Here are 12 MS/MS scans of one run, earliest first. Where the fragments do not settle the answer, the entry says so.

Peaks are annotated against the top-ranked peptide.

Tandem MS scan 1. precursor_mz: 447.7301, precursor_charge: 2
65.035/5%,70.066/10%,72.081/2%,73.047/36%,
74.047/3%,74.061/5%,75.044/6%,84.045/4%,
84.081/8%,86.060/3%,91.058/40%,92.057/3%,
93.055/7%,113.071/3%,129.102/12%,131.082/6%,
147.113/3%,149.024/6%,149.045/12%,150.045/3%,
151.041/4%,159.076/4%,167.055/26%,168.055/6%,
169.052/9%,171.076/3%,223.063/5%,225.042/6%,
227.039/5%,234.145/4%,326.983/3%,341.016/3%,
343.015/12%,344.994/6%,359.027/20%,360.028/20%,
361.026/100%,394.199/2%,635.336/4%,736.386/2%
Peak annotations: 147.113 y1, 234.145 y2, 635.336 y6, 736.386 y7, 159.076 b2, 129.102 y1-18, 131.082 a2, 72.081 imm V, 74.061 imm T, 84.081 imm K-17
Peptide: ASTSNTVSK
Confidence: highly likely
Theoretical neutral mass: 893.4454 Da | Matched intensity: 12% | Backbone bonds with an ion: 4 of 8 | Protein: Caveolae-associated protein 2 (CAVIN2, O95810) | Location: 105-113

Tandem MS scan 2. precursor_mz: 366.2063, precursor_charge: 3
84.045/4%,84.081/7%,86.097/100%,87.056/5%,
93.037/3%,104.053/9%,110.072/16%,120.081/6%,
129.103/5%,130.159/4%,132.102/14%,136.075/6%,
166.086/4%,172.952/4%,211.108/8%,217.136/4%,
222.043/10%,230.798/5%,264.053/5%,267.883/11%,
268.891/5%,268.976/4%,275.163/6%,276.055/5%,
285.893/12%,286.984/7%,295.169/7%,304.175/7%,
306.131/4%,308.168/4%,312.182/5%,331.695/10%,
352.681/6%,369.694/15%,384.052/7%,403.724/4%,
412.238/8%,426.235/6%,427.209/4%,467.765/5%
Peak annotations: 132.102 y1, 304.175 b5(2+), 369.694 b6(2+), 426.235 b7(2+), 295.169 b5-18(2+), 84.081 imm K-17, 86.097 imm L/I, 87.056 imm N, 104.053 imm M, 110.072 imm H
Peptide: HRNKAMINL
Confidence: highly likely
Theoretical neutral mass: 1095.5971 Da | Matched intensity: 52% | Backbone bonds with an ion: 4 of 8 | Protein: CDGSH iron-sulfur domain-containing protein 1 (CISD1, Q9NZ45) | Location: 39-47

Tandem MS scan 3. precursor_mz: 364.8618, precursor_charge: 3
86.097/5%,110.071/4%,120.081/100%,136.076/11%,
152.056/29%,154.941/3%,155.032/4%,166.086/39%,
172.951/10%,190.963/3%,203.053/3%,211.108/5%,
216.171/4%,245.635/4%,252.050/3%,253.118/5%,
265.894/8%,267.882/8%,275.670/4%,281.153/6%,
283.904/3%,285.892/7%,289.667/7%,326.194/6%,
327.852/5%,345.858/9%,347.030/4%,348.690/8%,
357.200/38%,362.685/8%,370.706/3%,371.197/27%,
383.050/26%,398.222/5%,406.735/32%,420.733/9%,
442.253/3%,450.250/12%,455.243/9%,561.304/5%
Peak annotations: 166.086 y1, 253.118 y2, 289.667 b5(2+), 371.197 b6(2+), 420.733 b7(2+), 245.635 b4-17(2+), 561.304 b5-17, 281.153 b5-17(2+), 362.685 b6-17(2+), 455.243 b8-18(2+), 110.071 imm H, 120.081 imm F, 136.076 imm Y
Peptide: GRRHAYVSF
Confidence: almost certain
Theoretical neutral mass: 1091.5625 Da | Matched intensity: 48% | Backbone bonds with an ion: 4 of 8

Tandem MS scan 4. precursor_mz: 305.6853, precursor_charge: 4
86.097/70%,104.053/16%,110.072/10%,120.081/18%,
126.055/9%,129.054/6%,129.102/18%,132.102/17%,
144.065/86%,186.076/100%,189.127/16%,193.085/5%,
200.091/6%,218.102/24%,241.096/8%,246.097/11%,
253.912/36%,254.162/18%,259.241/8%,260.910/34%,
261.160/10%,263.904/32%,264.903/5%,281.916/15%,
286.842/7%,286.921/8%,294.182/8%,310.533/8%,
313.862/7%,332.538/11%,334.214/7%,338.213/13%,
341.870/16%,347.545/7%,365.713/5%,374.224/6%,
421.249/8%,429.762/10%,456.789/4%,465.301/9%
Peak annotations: 132.102 y1, 365.713 b5(2+), 429.762 b6(2+), 286.842 b6(3+), 421.249 b6-17(2+), 86.097 imm L/I, 104.053 imm M, 120.081 imm F
Peptide: RRRNFKVMI
Confidence: highly likely
Theoretical neutral mass: 1218.7132 Da | Matched intensity: 21% | Backbone bonds with an ion: 3 of 8 | Protein: Caveolae-associated protein 1 (CAVIN1, Q6NZI2) | Location: 147-155

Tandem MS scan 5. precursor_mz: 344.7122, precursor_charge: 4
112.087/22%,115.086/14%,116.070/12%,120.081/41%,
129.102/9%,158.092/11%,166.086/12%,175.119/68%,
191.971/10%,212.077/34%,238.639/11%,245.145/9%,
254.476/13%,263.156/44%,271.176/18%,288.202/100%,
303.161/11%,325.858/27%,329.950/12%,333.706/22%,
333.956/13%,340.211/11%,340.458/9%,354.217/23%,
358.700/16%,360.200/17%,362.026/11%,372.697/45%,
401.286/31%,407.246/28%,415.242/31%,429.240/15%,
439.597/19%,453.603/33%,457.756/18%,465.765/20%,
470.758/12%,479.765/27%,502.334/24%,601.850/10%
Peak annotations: 175.119 y1, 288.202 y2, 401.286 y3, 502.334 y4, 407.246 y9(3+), 238.639 b3(2+), 303.161 b4(2+), 254.476 b5(3+), 158.092 y1-17, 271.176 y2-17, 601.850 y9-17(2+), 372.697 b5-17(2+), 429.240 b6-17(2+), 479.765 b7-17(2+), 340.211 precursor-18(4+), 340.458 precursor-17(4+), 112.087 imm R-17
Peptide: RYRERITILR
Confidence: almost certain
Theoretical neutral mass: 1374.8208 Da | Matched intensity: 50% | Backbone bonds with an ion: 8 of 9 | Protein: Serine/threonine-protein phosphatase 2A catalytic subunit alpha isoform (PPP2CA, P67775) | Location: 106-115

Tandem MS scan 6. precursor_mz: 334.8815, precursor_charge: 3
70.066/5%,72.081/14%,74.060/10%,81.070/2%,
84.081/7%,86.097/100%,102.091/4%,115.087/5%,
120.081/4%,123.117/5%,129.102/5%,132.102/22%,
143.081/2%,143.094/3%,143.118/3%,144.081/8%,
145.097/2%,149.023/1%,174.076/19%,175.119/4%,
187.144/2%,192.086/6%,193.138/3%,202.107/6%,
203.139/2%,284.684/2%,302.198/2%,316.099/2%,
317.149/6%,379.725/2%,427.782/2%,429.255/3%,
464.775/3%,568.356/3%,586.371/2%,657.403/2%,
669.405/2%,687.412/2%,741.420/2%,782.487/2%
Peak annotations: 132.102 y1, 203.139 y2, 586.371 b5, 429.255 y8-17(2+), 568.356 b5-18, 284.684 b5-18(2+), 782.487 b7-18, 74.060 imm T, 84.081 imm K-17, 86.097 imm L/I
Peptide: KRISTITAL
Confidence: more likely than not
Next best: RKSTITALL - less likely
More than one peptide fits the precursor and some of the fragments.

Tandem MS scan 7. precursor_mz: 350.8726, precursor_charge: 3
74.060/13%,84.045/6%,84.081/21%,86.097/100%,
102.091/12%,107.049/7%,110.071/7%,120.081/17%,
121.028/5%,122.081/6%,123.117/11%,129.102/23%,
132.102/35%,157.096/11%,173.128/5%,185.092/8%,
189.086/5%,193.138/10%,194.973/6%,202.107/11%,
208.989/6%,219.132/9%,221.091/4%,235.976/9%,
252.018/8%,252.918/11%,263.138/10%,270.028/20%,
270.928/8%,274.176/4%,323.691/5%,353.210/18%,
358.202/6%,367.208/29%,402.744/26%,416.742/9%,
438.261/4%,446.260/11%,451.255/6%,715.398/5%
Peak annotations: 132.102 y1, 219.132 y2, 323.691 b5(2+), 367.208 b6(2+), 416.742 b7(2+), 715.398 b6-18, 358.202 b6-18(2+), 451.255 b8-18(2+), 86.097 imm L/I
Peptide: RRYVASVSL
Confidence: almost certain
Theoretical neutral mass: 1049.5982 Da | Matched intensity: 39% | Backbone bonds with an ion: 4 of 8 | Protein: Kelch-like protein 12 (KLHL12, Q53G59) | Location: 319-327

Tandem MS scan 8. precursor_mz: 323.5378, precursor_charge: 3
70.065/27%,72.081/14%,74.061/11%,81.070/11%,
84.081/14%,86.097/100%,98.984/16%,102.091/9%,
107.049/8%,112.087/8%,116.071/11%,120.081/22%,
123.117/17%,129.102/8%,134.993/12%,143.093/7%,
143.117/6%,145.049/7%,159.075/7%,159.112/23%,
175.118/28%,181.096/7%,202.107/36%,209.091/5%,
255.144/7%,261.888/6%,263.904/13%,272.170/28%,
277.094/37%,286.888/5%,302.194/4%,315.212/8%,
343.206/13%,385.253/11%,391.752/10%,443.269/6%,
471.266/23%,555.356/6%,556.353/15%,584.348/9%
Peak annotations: 175.118 y1, 272.170 y2, 385.253 y3, 555.356 y5, 343.206 b3, 471.266 b5, 584.348 b6, 255.144 y2-17, 315.212 a3, 443.269 a5, 556.353 a6, 70.065 imm P, 72.081 imm V, 86.097 imm L/I, 112.087 imm R-17
Peptide: RSVAGLLPR
Confidence: almost certain
Theoretical neutral mass: 967.5927 Da | Matched intensity: 49% | Backbone bonds with an ion: 6 of 8 | Protein: Transmembrane protein 87B (TMEM87B, Q96K49) | Location: 6-14

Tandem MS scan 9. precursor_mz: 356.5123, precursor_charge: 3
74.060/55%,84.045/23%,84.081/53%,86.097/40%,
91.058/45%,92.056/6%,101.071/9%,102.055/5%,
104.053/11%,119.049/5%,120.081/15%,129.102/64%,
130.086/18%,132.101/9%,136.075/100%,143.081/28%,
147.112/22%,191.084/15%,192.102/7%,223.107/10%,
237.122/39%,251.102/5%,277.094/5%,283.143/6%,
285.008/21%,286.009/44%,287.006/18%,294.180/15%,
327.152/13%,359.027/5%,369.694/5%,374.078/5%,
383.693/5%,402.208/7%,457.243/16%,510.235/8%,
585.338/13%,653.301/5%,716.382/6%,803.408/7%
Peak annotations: 147.112 y1, 74.060 y1(2+), 294.180 y2, 457.243 y3, 585.338 y4, 716.382 y5, 803.408 y6, 402.208 y6(2+), 129.102 y1-18, 130.086 y1-17, 237.122 a2, 223.107 internal YS-28, 251.102 internal YS, 510.235 internal YSMK, 84.081 imm K-17, 104.053 imm M, 120.081 imm F, 136.075 imm Y
Peptide: TYSMKYFK
Confidence: almost certain
Theoretical neutral mass: 1066.5158 Da | Matched intensity: 59% | Backbone bonds with an ion: 6 of 7 | Protein: Versican core protein (VCAN, P13611) | Location: 3361-3368

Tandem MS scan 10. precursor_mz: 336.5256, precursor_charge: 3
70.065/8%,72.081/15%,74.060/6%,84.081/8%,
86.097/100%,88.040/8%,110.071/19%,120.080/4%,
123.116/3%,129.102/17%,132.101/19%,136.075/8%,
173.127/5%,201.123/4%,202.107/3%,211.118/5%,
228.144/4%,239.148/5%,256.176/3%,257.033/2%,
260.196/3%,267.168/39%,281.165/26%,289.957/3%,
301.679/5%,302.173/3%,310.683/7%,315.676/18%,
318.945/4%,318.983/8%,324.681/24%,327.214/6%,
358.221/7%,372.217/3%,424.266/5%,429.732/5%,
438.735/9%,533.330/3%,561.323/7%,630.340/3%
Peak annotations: 132.101 y1, 228.144 b2, 327.214 b3, 424.266 b4, 561.323 b5, 281.165 b5(2+), 324.681 b6(2+), 438.735 b8(2+), 211.118 b2-17, 630.340 b6-18, 315.676 b6-18(2+), 372.217 b7-18(2+), 429.732 b8-18(2+), 533.330 a5, 173.127 internal SL-28, 201.123 internal SL, 256.176 internal RV, 70.065 imm P, 72.081 imm V, 86.097 imm L/I, 88.040 imm D, 110.071 imm H
Peptide: ARVPHSLDL
Confidence: almost certain
Theoretical neutral mass: 1006.5560 Da | Matched intensity: 69% | Backbone bonds with an ion: 6 of 8 | Protein: E3 ubiquitin-protein ligase HUWE1 (HUWE1, Q7Z6Z7) | Location: 2226-2234

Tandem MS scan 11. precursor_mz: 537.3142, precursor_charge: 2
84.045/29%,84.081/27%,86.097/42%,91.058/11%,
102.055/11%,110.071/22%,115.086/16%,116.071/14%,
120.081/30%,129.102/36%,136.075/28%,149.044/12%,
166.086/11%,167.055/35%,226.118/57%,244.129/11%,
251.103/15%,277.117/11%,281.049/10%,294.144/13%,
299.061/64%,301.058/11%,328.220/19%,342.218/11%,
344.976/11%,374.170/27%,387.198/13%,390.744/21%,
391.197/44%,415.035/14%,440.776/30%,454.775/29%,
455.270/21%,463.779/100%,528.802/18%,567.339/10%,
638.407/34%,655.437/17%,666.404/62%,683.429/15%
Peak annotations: 166.086 y1, 294.144 y2, 391.197 y3, 683.429 b6, 342.218 b6(2+), 390.744 b7(2+), 454.775 b8(2+), 277.117 y2-17, 374.170 y3-17, 567.339 b5-17, 666.404 b6-17, 655.437 a6, 528.802 precursor-17(2+), 84.045 imm Q-17, 86.097 imm L/I, 120.081 imm F
Peptide: RRLGTVPQF
Confidence: highly likely
Theoretical neutral mass: 1072.6142 Da | Matched intensity: 39% | Backbone bonds with an ion: 3 of 8 | Protein: Basement membrane-specific heparan sulfate proteoglycan core protein (HSPG2, P98160) | Location: 187-195

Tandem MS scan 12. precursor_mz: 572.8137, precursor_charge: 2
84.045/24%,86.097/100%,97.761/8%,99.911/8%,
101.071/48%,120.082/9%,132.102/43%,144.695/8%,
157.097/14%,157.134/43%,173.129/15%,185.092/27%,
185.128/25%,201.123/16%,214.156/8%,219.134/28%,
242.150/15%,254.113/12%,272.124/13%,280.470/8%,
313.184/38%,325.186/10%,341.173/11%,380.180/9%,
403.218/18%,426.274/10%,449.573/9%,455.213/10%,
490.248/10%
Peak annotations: 132.102 y1, 219.134 y2, 403.218 y4, 490.248 y5, 185.128 b2, 313.184 b3, 426.274 b4, 201.123 y2-18, 157.134 a2, 157.097 internal SP-28, 185.092 internal SP, 214.156 internal IQ-28, 242.150 internal IQ, 254.113 internal SPS-18, 272.124 internal SPS, 84.045 imm Q-17, 86.097 imm L/I, 101.071 imm Q
Peptide: AIQLTQSPSSL
Confidence: almost certain
Theoretical neutral mass: 1143.6136 Da | Matched intensity: 82% | Backbone bonds with an ion: 7 of 10 | Protein: Immunoglobulin kappa variable 1D-13 (IGKV1D-13, A0A0B4J2D9) | Location: 23-33

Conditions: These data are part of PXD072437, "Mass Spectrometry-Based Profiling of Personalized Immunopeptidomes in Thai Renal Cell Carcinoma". The sample was obtained from Homo sapiens. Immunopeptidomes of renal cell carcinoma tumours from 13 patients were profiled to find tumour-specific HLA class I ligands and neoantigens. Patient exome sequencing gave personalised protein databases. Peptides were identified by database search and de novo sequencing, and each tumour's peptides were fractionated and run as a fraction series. Sample conditions: material: kidney tumour tissue; clinical group: renal cell carcinoma; extract: HLA class I immunopeptides (W6/32 immunoprecipitation); fraction: 2. Was there a digestion step? No, the peptides were measured without protease treatment. Acquisition instrument: Q Exactive HF.